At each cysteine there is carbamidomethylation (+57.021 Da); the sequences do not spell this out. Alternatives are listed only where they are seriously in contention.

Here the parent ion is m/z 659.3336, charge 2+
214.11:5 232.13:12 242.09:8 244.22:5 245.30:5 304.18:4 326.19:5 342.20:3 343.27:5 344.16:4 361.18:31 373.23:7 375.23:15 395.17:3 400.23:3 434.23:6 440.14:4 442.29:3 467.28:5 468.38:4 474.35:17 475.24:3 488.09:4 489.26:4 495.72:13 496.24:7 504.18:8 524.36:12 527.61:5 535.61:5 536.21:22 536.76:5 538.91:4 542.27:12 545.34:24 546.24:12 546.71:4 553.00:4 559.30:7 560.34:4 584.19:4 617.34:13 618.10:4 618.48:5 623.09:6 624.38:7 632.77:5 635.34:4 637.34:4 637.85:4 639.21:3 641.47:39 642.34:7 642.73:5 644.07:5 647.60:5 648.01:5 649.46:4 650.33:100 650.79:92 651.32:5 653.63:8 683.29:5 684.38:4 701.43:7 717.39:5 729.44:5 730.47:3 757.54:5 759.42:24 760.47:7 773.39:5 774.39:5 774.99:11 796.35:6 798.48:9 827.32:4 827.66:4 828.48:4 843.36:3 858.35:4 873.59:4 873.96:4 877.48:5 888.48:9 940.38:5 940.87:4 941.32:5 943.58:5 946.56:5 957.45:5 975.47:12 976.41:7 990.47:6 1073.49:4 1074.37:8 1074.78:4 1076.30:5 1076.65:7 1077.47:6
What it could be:
- QLTSEVDALEGR (99%)
Mods: none; Precursor mass error: -3.5 ppm; Intensity explained: 32%; Bond coverage: 8 of 11; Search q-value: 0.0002; Protein: Uncharacterized protein (AB1Y20_000348, A0AB34K4G0); Position in protein: 246-257; Species: Prymnesium parvum; Measured neutral mass: 1316.653 Da
Ions assigned:
m/z 232.13: y_2 +GR
m/z 361.18: y_3 +E
m/z 474.35: y_4 +L
m/z 545.34: y_5 +A
m/z 759.42: y_7 +VD
m/z 888.48: y_8 +E
m/z 975.47: y_9 +S
m/z 242.09: b_2 +QL
m/z 559.30: b_5 +TSE
m/z 773.39: b_7 +VD
m/z 326.19: b_3-NH3
m/z 542.27: b_5-NH3
m/z 650.33: parent-H2O++
m/z 475.24: y_4 M+1
m/z 760.47: y_7 M+1
m/z 976.41: y_9 M+1

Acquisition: Taxonomy: Prymnesium parvum. Sample details: strain: 12B1; material: lyophilized cell pellet; extract: tryptic peptides (urea/SDS lysate). Digestion enzyme: trypsin. Spectra from Orbitrap Fusion, fragmentation method CID. Fragment masses are of low resolution, good to about 0.5 m/z.